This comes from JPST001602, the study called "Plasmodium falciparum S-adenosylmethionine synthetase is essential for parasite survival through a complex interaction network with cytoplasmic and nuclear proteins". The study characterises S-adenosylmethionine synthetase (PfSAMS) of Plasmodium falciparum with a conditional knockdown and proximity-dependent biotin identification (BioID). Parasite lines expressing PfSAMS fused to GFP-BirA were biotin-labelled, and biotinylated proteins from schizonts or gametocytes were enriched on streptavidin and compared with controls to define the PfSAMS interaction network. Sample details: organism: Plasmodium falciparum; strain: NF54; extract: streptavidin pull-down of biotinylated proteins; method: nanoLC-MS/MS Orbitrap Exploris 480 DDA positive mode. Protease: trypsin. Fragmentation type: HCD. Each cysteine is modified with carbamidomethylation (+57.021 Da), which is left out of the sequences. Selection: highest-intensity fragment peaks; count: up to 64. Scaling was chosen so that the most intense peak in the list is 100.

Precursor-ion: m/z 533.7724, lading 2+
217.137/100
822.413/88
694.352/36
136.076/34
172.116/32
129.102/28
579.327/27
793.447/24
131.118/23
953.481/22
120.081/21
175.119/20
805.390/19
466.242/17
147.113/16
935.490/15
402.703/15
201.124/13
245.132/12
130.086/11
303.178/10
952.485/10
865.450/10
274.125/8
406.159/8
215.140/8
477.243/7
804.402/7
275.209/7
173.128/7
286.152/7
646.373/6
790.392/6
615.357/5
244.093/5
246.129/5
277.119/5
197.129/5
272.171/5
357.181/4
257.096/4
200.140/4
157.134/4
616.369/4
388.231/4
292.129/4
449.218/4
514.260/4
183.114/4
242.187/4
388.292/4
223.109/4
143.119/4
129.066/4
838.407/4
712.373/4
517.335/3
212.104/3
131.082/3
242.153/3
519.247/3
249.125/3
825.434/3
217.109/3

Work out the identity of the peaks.
136.08  immonium Y
175.12  y1
217.14  a2
242.15  IQ internal
244.09  QD internal
245.13  b2
286.15  y2-NH3
292.13  YQ internal
303.18  y2
402.70  y6-H2O^2+
449.22  y3-NH3
466.24  y3
579.33  y4
694.35  y5
804.40  y6-H2O
805.39  y6-NH3
822.41  y6
935.49  y7

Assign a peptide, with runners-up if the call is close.
MIQDLYQR, 99%
Probable second peptide in the scan: LCFEELKK (2+, m/z 533.78): y1 147.11, b2 274.13, y2 275.21, y3 388.29, y4 517.34, y6 793.45, y7 953.48